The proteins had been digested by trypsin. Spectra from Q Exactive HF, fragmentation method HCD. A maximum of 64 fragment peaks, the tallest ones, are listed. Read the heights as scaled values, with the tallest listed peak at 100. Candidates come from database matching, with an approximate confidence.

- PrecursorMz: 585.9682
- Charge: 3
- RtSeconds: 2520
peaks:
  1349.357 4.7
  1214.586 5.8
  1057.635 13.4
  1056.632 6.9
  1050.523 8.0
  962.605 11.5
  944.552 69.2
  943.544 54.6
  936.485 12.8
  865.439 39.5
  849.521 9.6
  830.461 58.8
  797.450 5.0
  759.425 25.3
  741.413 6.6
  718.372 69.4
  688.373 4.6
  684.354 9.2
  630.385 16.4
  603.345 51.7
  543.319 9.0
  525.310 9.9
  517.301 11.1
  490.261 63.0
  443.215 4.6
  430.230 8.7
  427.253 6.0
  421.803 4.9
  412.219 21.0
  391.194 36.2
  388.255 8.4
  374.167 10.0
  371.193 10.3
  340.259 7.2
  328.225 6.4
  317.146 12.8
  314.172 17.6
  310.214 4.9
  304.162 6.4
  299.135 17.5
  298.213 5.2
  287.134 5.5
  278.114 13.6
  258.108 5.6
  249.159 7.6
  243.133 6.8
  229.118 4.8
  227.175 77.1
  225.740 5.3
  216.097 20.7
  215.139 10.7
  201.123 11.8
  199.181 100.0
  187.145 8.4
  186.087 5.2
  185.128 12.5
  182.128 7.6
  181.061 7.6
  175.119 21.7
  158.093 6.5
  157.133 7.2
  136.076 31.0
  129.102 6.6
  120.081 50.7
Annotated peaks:
  175.119 y1
  304.162 y2
  391.194 y3
  490.261 y4
  603.345 y5
  718.372 y6
  865.439 y7
  936.485 y8
  1050.523 y9
  216.097 b2
  317.146 b3
  430.230 b4
  543.319 b5
  158.093 y1-NH3
  287.134 y2-NH3
  374.167 y3-NH3
  299.135 b3-H2O
  412.219 b4-H2O
  525.310 b5-H2O
  688.373 b6-H2O
  186.087 int. NA
  187.145 int. TI-CO
  199.181 int. IL-CO
  201.123 int. DI-CO
  215.139 int. TI
  227.175 int. IL
  229.118 int. DI
  278.114 int. YN
  310.214 int. TIL-H2O
  328.225 int. TIL
  120.081 immonium F
  136.076 immonium Y
Interpretation: SQTILYNAFDIVSER (prob. 99%)
PTMs: none | Chemical formula: C78H122N20O26 | Calculated monoisotopic mass: 1754.8839 Da | Share of listed intensity explained: 63% | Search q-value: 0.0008 | Measured neutral mass: 1754.883 Da | Residues the ladder does not order: S1-Q2